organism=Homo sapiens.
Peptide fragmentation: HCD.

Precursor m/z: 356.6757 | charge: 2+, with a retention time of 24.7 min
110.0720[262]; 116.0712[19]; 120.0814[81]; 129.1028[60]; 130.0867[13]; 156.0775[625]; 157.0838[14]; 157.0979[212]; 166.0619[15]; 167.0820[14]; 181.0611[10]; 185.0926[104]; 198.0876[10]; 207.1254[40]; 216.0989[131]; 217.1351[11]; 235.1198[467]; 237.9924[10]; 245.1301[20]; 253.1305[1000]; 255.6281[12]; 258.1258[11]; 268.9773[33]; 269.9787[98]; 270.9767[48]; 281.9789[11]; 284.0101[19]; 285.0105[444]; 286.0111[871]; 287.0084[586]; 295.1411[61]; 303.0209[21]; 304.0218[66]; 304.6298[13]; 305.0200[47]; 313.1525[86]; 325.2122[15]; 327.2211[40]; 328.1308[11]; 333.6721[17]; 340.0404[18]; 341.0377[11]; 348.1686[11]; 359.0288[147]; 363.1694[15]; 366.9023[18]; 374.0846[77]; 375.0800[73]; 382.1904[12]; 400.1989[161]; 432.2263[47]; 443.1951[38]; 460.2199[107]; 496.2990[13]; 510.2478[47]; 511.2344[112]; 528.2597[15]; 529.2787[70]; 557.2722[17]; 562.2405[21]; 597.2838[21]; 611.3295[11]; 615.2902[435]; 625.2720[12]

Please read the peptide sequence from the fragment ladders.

The precursor, m/z 356.6757 with charge state 2+, has neutral mass 711.337 Da.

y ladder from the C-terminus, baseline water + proton = 19.018:
y1 156.0775: +137.0597 = H
y2 253.1305: +97.0530 = P
y3 400.1989: +147.0684 = F
y4 528.2597: +128.0608 = Q
y5 615.2902: +87.0305 = S
Last y ion to whole peptide (MH+): 97.05 = P

Reading from the N-terminal end, the b series starts at a proton (1.007):
b2 185.0926: +184.0853 = tentatively P + S, order unknown
b3 313.1525: +128.0599 = Q
b4 460.2199: +147.0674 = F
b5 557.2722: +97.0523 = P
(MH+ - H2O) less the final b ion: 137.06 = H

PSQFPH, calculated mass 711.334 Da, is the peptide that was matched.

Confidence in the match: 0.98
Assignments: 253.1305 is y2, 156.0775 is y1, 235.1198 is y2-H2O, 615.2902 is y5, 110.0720 is imm. H, 157.0979 is a2, 400.1989 is y3, 216.0989 is int SQ, 511.2344 is y4-NH3, 460.2199 is b4, 185.0926 is b2, 313.1525 is b3, 120.0814 is imm. F, 529.2787 is a5, 295.1411 is b3-H2O, 510.2478 is y4-H2O, 432.2263 is a4, 443.1951 is b4-NH3, 597.2838 is y5-H2O, 245.1301 is int FP, 557.2722 is b5, 528.2597 is y4, 363.1694 is int SQF, 167.0820 is b2-H2O, 382.1904 is y3-H2O, 217.1351 is int FP-CO, 198.0876 is int SQ-H2O